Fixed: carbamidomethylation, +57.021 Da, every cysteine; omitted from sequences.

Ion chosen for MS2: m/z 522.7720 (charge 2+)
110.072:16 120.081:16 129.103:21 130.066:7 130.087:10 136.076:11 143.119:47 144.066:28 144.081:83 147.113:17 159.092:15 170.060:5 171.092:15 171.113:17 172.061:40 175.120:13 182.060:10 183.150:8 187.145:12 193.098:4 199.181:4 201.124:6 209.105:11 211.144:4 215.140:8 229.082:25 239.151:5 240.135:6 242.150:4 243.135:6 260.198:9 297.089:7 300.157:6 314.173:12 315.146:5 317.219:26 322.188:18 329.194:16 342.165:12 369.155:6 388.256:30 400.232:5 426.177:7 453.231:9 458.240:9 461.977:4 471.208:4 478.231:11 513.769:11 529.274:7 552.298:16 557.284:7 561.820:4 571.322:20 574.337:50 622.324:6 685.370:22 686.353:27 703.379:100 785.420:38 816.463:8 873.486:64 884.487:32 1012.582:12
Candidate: (ac)-EGLEWAGLK
Confidence: 0.99
PTMs: acetylation on the N-terminus
Chemical formula: C48H73N11O15
Matched intensity: 57%
Bond coverage: 8 of 8
From protein: S-methylmethionine--homocysteine S-methyltransferase BHMT2 (BHMT2, Q9H2M3)
Protein's organism: Homo sapiens
Peak identities: y1+ +K 147.113 | y2+ +L 260.198 | y3+ +G 317.219 | y4+ +A 388.256 | y5+ +W 574.337 | y6+ +E 703.379 | y7+ +L 816.463 | y8+ +G 873.486 | b1+ +(ac)-E 172.061 | b2+ +G 229.082 | b3+ +L 342.165 | b4+ +E 471.208 | y1-H2O+ 129.103 | y1-NH3+ 130.087 | y6-H2O+ 685.370 | y6-NH3+ 686.353 | a1+ 144.066 | a3+ 314.173 | precursor-H2O++ 513.769 | int. GL-CO 143.119 | int. GL 171.113 | int. LE-CO 215.140 | int. AGL 242.150 | int. LE 243.135 | int. GLE 300.157 | int. WAG 315.146 | Imm-W 159.092

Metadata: Species: Homo sapiens. The sample was digested using trypsin. Fragmented using HCD.